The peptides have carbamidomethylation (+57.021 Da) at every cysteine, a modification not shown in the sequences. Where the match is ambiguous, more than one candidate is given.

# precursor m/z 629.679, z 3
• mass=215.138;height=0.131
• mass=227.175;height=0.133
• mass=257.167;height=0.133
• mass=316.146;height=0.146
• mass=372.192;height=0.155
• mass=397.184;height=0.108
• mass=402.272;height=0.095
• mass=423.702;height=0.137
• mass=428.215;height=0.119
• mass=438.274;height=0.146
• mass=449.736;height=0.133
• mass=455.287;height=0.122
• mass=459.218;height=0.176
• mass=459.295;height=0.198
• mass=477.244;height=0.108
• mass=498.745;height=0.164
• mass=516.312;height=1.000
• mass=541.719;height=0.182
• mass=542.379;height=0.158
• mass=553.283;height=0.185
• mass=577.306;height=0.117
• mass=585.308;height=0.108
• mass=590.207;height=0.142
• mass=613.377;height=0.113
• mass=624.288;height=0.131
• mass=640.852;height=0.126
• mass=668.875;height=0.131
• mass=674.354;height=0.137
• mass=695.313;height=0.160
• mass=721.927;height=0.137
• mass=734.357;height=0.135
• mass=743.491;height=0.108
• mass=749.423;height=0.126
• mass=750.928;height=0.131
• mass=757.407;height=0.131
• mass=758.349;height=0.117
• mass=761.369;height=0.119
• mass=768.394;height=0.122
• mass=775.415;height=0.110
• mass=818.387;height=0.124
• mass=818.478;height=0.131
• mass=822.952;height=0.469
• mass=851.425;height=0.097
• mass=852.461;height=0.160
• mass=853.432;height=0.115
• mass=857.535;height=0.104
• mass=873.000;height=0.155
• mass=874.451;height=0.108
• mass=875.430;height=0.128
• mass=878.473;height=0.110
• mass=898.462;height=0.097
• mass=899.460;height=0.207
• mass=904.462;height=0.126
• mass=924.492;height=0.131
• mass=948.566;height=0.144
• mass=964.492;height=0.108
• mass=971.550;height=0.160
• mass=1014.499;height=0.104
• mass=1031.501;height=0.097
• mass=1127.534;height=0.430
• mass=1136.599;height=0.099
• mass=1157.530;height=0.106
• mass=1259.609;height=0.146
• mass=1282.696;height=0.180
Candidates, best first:
1. EIFSKPDVDGGLIGGAALK (confidence 90%)
Mods: none | Matched intensity: 38% | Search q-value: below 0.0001 | From protein: Triosephosphate isomerase (tpiA, A5FE44) | Species: Flavobacterium johnsoniae | Observed mass: 1886.015 Da
Labelled peaks:
• mass=215.138;height=0.131 [a2]
• mass=227.175;height=0.133 [?]
• mass=257.167;height=0.133 [?]
• mass=316.146;height=0.146 [?]
• mass=372.192;height=0.155 [b3-18]
• mass=397.184;height=0.108 [?]
• mass=402.272;height=0.095 [y4]
• mass=423.702;height=0.137 [?]
• mass=428.215;height=0.119 [int(SKPD)]
• mass=438.274;height=0.146 [?]
• mass=449.736;height=0.133 [b8-18(2+)]
• mass=455.287;height=0.122 [?]
• mass=459.218;height=0.176 [b4-18]
• mass=459.295;height=0.198 [y5]
• mass=477.244;height=0.108 [?]
• mass=498.745;height=0.164 [?]
• mass=516.312;height=1.000 [y6]
• mass=541.719;height=0.182 [?]
• mass=542.379;height=0.158 [?]
• mass=553.283;height=0.185 [?]
• mass=577.306;height=0.117 [?]
• mass=585.308;height=0.108 [?]
• mass=590.207;height=0.142 [?]
• mass=613.377;height=0.113 [?]
• mass=624.288;height=0.131 [?]
• mass=640.852;height=0.126 [?]
• mass=668.875;height=0.131 [?]
• mass=674.354;height=0.137 [?]
• mass=695.313;height=0.160 [?]
• mass=721.927;height=0.137 [?]
• mass=734.357;height=0.135 [?]
• mass=743.491;height=0.108 [?]
• mass=749.423;height=0.126 [y16(2+)]
• mass=750.928;height=0.131 [?]
• mass=757.407;height=0.131 [?]
• mass=758.349;height=0.117 [?]
• mass=761.369;height=0.119 [?]
• mass=768.394;height=0.122 [?]
• mass=775.415;height=0.110 [?]
• mass=818.387;height=0.124 [?]
• mass=818.478;height=0.131 [?]
• mass=822.952;height=0.469 [y17(2+)]
• mass=851.425;height=0.097 [?]
• mass=852.461;height=0.160 [?]
• mass=853.432;height=0.115 [?]
• mass=857.535;height=0.104 [?]
• mass=873.000;height=0.155 [?]
• mass=874.451;height=0.108 [?]
• mass=875.430;height=0.128 [?]
• mass=878.473;height=0.110 [?]
• mass=898.462;height=0.097 [b8-18]
• mass=899.460;height=0.207 [b8-17]
• mass=904.462;height=0.126 [?]
• mass=924.492;height=0.131 [?]
• mass=948.566;height=0.144 [?]
• mass=964.492;height=0.108 [?]
• mass=971.550;height=0.160 [y11]
• mass=1014.499;height=0.104 [?]
• mass=1031.501;height=0.097 [b9]
• mass=1127.534;height=0.430 [b11-18]
• mass=1136.599;height=0.099 [?]
• mass=1157.530;height=0.106 [?]
• mass=1259.609;height=0.146 [?]
• mass=1282.696;height=0.180 [y14]

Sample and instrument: The sample was obtained from Flavobacterium johnsoniae. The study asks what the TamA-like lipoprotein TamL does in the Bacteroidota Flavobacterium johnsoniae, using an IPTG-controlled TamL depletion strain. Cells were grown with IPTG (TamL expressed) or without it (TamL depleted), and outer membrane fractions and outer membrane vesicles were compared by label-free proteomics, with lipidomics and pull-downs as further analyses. Proteins were proteolysed with trypsin. Spectra were acquired on timsTOF Pro.